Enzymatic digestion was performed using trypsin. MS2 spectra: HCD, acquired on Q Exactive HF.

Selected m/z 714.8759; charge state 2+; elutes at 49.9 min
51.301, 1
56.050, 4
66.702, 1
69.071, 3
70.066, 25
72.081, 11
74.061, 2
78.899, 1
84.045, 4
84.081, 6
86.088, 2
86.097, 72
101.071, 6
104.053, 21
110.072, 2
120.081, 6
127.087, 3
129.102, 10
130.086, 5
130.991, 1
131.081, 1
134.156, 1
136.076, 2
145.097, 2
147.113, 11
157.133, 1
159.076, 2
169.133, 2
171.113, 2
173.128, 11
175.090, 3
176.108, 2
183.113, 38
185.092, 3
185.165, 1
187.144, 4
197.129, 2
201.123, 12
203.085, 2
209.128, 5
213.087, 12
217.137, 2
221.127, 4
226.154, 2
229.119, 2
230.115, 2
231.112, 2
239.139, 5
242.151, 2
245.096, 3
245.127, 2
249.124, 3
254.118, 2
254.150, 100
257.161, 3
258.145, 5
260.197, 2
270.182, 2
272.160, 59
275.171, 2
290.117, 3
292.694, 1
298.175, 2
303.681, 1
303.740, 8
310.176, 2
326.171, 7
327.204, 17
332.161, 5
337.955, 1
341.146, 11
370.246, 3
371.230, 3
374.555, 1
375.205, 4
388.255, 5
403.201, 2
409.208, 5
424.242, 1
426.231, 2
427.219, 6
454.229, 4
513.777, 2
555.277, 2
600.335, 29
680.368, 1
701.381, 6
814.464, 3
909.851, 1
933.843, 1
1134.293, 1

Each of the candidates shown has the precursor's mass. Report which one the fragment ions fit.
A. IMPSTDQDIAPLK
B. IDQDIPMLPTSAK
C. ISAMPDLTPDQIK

Option: C; peptide: ISAMPDLTPDQIK. Matched b and y ions: 3 for A, 2 for B and 10 for C.

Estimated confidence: 99%
Interpreted peaks: 147.113 -> y1, 260.197 -> y2, 388.255 -> y3, 600.335 -> y5, 701.381 -> y6, 814.464 -> y7, 513.777 -> y9^2, 201.123 -> b2, 272.160 -> b3, 403.201 -> b4, 129.102 -> y1-18, 130.086 -> y1-17, 370.246 -> y3-18, 371.230 -> y3-17, 183.113 -> b2-18, 254.150 -> b3-18, 173.128 -> a2, 375.205 -> a4, 131.081 -> SA-28 internal, 159.076 -> SA internal, 175.090 -> AM-28 internal, 185.092 -> PD-28 internal, 203.085 -> AM internal, 213.087 -> PD internal, 229.119 -> DL internal, 242.151 -> QI internal, 290.117 -> SAM internal, 326.171 -> PDL internal, 341.146 -> PDQ internal, 427.219 -> PDLT internal, 454.229 -> PDQI internal, 70.066 -> imm(P), 74.061 -> imm(T), 84.045 -> imm(Q-17), 84.081 -> imm(K-17), 86.097 -> imm(L/I), 101.071 -> imm(Q), 104.053 -> imm(M)